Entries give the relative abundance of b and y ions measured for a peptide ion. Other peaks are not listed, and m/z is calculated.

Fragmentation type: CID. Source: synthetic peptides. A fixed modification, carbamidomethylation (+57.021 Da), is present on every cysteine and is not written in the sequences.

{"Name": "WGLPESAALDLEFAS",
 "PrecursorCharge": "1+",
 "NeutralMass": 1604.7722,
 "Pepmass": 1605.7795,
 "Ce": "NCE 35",
 "data": {"1500.737": [100, "b14"], "1429.700": [60, "b13"], "1419.700": [1, "y14"], "1362.679": [14, "y13"], "1282.631": [67, "b12"], "1249.595": [61, "y12"], "1153.589": [27, "b11"], "1152.542": [1, "y11"], "1040.505": [47, "b10"], "1023.499": [9, "y10"], "936.467": [3, "y9"], "925.478": [21, "b9"], "865.430": [3, "y8"], "812.394": [11, "b8"], "794.393": [7, "y7"], "741.357": [4, "b7"], "681.309": [4, "y6"], "670.320": [3, "b6"], "583.287": [4, "b5"]}}

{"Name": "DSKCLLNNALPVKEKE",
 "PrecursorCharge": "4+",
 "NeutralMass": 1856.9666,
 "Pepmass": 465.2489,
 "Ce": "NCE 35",
 "data": {"913.535": [1, "y8"], "842.498": [2, "y7"], "831.403": [1, "b7"], "764.414": [1, "y13 2+"], "729.414": [18, "y6"], "727.395": [1, "b13 2+"], "717.360": [18, "b6"], "684.398": [2, "y12 2+"], "663.348": [1, "b12 2+"], "632.361": [2, "y5"], "627.856": [16, "y11 2+"], "613.814": [2, "b11 2+"], "604.276": [68, "b5"], "581.654": [7, "y15 3+"], "570.978": [10, "b15 3+"], "565.287": [8, "b10 2+"], "552.643": [1, "y14 3+"], "533.293": [5, "y4"], "528.280": [1, "b14 3+"], "509.945": [10, "y13 3+"], "508.745": [5, "b9 2+"], "491.192": [7, "b4"], "485.266": [1, "b13 3+"], "457.271": [19, "y8 2+"], "456.601": [34, "y12 3+"], "421.753": [30, "y7 2+"], "418.907": [24, "y11 3+"], "416.205": [19, "b7 2+"], "405.198": [2, "y3"], "381.212": [56, "y10 3+"], "365.211": [29, "y6 2+"], "359.184": [100, "b6 2+"], "343.198": [6, "y9 3+"], "331.161": [1, "b3"], "305.183": [2, "y8 3+"], "302.642": [7, "b5 2+"], "281.504": [1, "y7 3+"], "276.155": [2, "y2"], "267.150": [1, "y4 2+"], "246.100": [1, "b4 2+"], "211.459": [1, "y5 3+"], "203.103": [6, "y3 2+"], "203.066": [6, "b2"], "178.436": [1, "y4 3+"], "166.084": [1, "b3 2+"], "148.060": [3, "y1"]}}

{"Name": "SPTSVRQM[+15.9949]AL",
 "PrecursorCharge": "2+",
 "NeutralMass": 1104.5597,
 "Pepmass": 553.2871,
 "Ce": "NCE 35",
 "data": {"1018.535": [1, "y9"], "974.472": [3, "b9"], "921.482": [19, "y8"], "903.435": [14, "b8"], "820.435": [33, "y7"], "756.400": [12, "b7"], "733.403": [21, "y6"], "634.334": [42, "y5"], "628.341": [15, "b6"], "509.771": [26, "y9 2+"], "487.740": [100, "b9 2+"], "472.240": [7, "b5"], "461.245": [24, "y8 2+"], "452.221": [71, "b8 2+"], "410.721": [1, "y7 2+"], "378.704": [3, "b7 2+"], "373.172": [6, "b4"], "367.205": [1, "y6 2+"], "350.174": [6, "y3"], "317.671": [1, "y5 2+"], "286.140": [6, "b3"], "203.139": [7, "y2"], "185.092": [5, "b2"]}}

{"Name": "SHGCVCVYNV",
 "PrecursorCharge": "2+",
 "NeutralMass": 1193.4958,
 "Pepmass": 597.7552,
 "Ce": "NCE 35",
 "data": {"1107.471": [1, "y9"], "1077.424": [4, "b9"], "970.412": [1, "y8"], "963.381": [47, "b8"], "913.391": [1, "y7"], "800.318": [54, "b7"], "753.360": [1, "y6"], "701.249": [8, "b6"], "654.292": [11, "y5"], "554.239": [1, "y9 2+"], "541.219": [15, "b5"], "539.216": [100, "b9 2+"], "494.261": [11, "y4"], "482.194": [11, "b8 2+"], "442.150": [2, "b4"], "400.663": [1, "b7 2+"], "395.193": [22, "y3"], "351.128": [1, "b6 2+"], "282.120": [1, "b3"], "271.113": [1, "b5 2+"], "232.129": [12, "y2"], "225.098": [1, "b2"]}}

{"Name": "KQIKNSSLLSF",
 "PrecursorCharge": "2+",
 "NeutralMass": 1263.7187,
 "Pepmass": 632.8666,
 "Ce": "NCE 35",
 "data": {"1136.631": [29, "y10"], "1099.647": [7, "b10"], "1012.615": [50, "b9"], "1008.572": [22, "y9"], "899.531": [41, "b8"], "895.488": [19, "y8"], "786.447": [11, "b7"], "767.393": [5, "y7"], "699.415": [11, "b6"], "653.350": [2, "y6"], "612.383": [8, "b5"], "568.819": [7, "y10 2+"], "566.318": [5, "y5"], "550.327": [100, "b10 2+"], "506.811": [51, "b9 2+"], "498.340": [64, "b4"], "479.286": [4, "y4"], "450.269": [16, "b8 2+"], "448.248": [3, "y8 2+"], "370.245": [40, "b3"], "366.202": [11, "y3"], "350.211": [1, "b6 2+"], "306.695": [1, "b5 2+"], "257.161": [5, "b2"], "253.118": [35, "y2"]}}

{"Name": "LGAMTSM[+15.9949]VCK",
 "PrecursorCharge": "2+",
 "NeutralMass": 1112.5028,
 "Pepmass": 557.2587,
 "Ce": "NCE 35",
 "data": {"1000.426": [16, "y9"], "967.405": [24, "b9"], "943.405": [15, "y8"], "872.367": [37, "y7"], "807.374": [29, "b8"], "741.327": [100, "y6"], "708.305": [17, "b7"], "640.279": [58, "y5"], "561.270": [1, "b6"], "553.247": [1, "y4"], "500.717": [10, "y9 2+"], "474.238": [14, "b5"], "472.206": [25, "y8 2+"], "436.687": [5, "y7 2+"], "406.212": [28, "y3"], "373.190": [10, "b4"], "371.167": [2, "y6 2+"], "320.643": [2, "y5 2+"], "307.143": [42, "y2"], "242.150": [20, "b3"], "171.113": [8, "b2"]}}

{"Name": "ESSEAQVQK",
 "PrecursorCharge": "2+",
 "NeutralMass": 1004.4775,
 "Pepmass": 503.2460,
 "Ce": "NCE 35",
 "data": {"876.442": [1, "y8"], "859.379": [17, "b8"], "789.410": [31, "y7"], "731.321": [15, "b7"], "702.378": [31, "y6"], "632.252": [18, "b6"], "573.336": [100, "y5"], "433.157": [36, "b4"], "395.209": [30, "y7 2+"], "374.240": [89, "y3"], "351.693": [2, "y6 2+"], "304.114": [9, "b3"], "287.171": [2, "y5 2+"], "275.171": [74, "y2"], "217.082": [31, "b2"], "147.113": [15, "y1"]}}

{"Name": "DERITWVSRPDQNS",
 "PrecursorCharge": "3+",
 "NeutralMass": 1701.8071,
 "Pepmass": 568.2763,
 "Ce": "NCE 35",
 "data": {"1189.560": [1, "y10"], "1143.591": [1, "b9"], "1088.512": [1, "y9"], "987.489": [1, "b8"], "902.433": [5, "y8"], "900.457": [10, "b7"], "803.364": [28, "y7"], "801.389": [37, "b6"], "799.390": [71, "b13 2+"], "794.397": [1, "y13 2+"], "742.368": [100, "b12 2+"], "729.876": [5, "y12 2+"], "716.332": [6, "y6"], "678.339": [31, "b11 2+"], "651.826": [1, "y11 2+"], "620.825": [6, "b10 2+"], "615.310": [12, "b5"], "595.283": [1, "y10 2+"], "572.299": [70, "b9 2+"], "560.231": [8, "y5"], "544.760": [10, "y9 2+"], "514.262": [5, "b4"], "494.248": [11, "b8 2+"], "463.178": [4, "y4"], "402.186": [5, "y7 2+"], "401.198": [1, "b6 2+"], "401.178": [1, "b3"], "358.670": [1, "y6 2+"], "348.151": [2, "y3"], "308.158": [2, "b5 2+"], "245.077": [3, "b2"], "220.093": [4, "y2"], "201.093": [1, "b3 2+"]}}

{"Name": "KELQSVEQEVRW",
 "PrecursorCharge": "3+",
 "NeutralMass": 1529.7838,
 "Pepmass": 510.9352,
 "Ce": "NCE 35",
 "data": {"1170.600": [1, "b10"], "1071.532": [1, "b9"], "1032.511": [1, "y8"], "945.479": [1, "y7"], "942.489": [3, "b8"], "846.410": [28, "y6"], "814.430": [20, "b7"], "717.368": [52, "y5"], "701.852": [9, "y11 2+"], "685.388": [47, "b6"], "663.854": [100, "b11 2+"], "637.330": [3, "y10 2+"], "589.309": [52, "y4"], "586.320": [44, "b5"], "580.788": [6, "y9 2+"], "536.269": [44, "b9 2+"], "516.759": [1, "y8 2+"], "499.287": [40, "b4"], "473.243": [6, "y7 2+"], "471.748": [25, "b8 2+"], "460.267": [66, "y3"], "423.709": [33, "y6 2+"], "407.719": [40, "b7 2+"], "371.229": [9, "b3"], "361.198": [47, "y2"], "359.188": [32, "y5 2+"], "343.198": [16, "b6 2+"], "295.158": [2, "y4 2+"], "293.663": [3, "b5 2+"], "258.145": [6, "b2"], "250.147": [1, "b4 2+"], "205.097": [21, "y1"], "181.103": [1, "y2 2+"]}}

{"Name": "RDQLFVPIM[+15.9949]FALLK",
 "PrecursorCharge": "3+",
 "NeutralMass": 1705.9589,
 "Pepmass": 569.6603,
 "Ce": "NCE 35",
 "data": {"1334.693": [1, "b11"], "1194.696": [1, "y10"], "1047.627": [3, "y9"], "969.552": [1, "b8"], "948.559": [54, "y8"], "856.468": [1, "b7"], "851.506": [3, "y7"], "775.936": [2, "y13 2+"], "759.415": [71, "b6"], "738.422": [6, "y6"], "724.392": [7, "b12 2+"], "718.423": [3, "y12 2+"], "667.850": [7, "b11 2+"], "660.346": [49, "b5"], "654.393": [1, "y11 2+"], "632.331": [2, "b10 2+"], "597.851": [2, "y10 2+"], "591.386": [4, "y5"], "558.797": [3, "b9 2+"], "524.317": [18, "y9 2+"], "513.278": [17, "b4"], "485.279": [8, "b8 2+"], "474.783": [100, "y8 2+"], "444.318": [1, "y4"], "428.737": [7, "b7 2+"], "426.257": [1, "y7 2+"], "400.194": [2, "b3"], "380.211": [43, "b6 2+"], "373.281": [3, "y3"], "369.715": [1, "y6 2+"], "330.677": [16, "b5 2+"], "296.197": [1, "y5 2+"], "272.135": [1, "b2"], "260.197": [2, "y2"], "257.143": [1, "b4 2+"], "222.663": [1, "y4 2+"], "200.601": [1, "b3 2+"], "187.144": [1, "y3 2+"]}}